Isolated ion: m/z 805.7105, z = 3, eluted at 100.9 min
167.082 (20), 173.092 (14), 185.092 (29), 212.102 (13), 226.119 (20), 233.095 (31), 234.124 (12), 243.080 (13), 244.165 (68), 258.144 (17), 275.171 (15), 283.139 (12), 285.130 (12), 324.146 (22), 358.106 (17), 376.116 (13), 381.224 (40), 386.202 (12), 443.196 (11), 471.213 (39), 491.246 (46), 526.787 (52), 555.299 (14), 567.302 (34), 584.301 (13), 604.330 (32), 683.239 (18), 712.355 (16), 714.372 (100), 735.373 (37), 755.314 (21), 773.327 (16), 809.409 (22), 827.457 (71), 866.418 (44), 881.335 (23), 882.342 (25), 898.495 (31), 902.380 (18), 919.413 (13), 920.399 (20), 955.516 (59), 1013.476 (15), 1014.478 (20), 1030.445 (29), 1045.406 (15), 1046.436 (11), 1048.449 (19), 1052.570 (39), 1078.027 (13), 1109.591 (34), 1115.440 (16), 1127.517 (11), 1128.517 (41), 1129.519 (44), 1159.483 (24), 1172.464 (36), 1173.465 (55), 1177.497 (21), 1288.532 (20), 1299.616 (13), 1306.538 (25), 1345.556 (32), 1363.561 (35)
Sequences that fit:
#1 EMDLFHFQEEGPGAIFWHPK: very high
Modified residues: none
Theoretical neutral mass: 2414.1154 Da
Error: -2.4 ppm
Bonds covered: 15 of 19
Observed mass: 2414.110 Da
Residues the ladder does not order: E1-M2, L4-H6, P19-K20
Assigned peaks: y2 +PK at 244.165; y3 +H at 381.224; y4 +W at 567.302; y5 +F at 714.372; y6 +I at 827.457; y7 +A at 898.495; y8 +G at 955.516; y9 +P at 1052.570; y9 2+ at 526.787; y10 +G at 1109.591; y10 2+ at 555.299; y18 2+ at 1078.027; b3 +EMD at 376.116; b6 +LFH at 773.327; b7 +F at 920.399; b8 +Q at 1048.449; b9 +E at 1177.497; b10 +E at 1306.538; b11 +G at 1363.561; b2-H2O at 243.080; b3-H2O at 358.106; b6-H2O at 755.314; b7-H2O at 902.380; b8-H2O at 1030.445; b9-H2O at 1159.483; b10-H2O at 1288.532; b11-H2O at 1345.556; a2 at 233.095; internal-GPG at 212.102; internal-PGA at 226.119; internal-GPGA at 283.139; internal-WH at 324.146; internal-FWH at 471.213; internal-IFWH at 584.301
Likely also present: TPHDEWDYAGINFMMLSEQK (3+), giving y2 at 275.171; y4 at 491.246; y5 at 604.330; y6 at 735.373; y8 at 1013.476; b9 at 1115.440; y9 at 1127.517; b10 at 1172.464

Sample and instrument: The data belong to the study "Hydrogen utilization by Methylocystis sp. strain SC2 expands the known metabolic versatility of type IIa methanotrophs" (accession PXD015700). Organism: Methylocystis hydrogenophila. Sample details: strain: SC2; material: cells. Proteolysis was carried out with trypsin. Acquired on Q Exactive.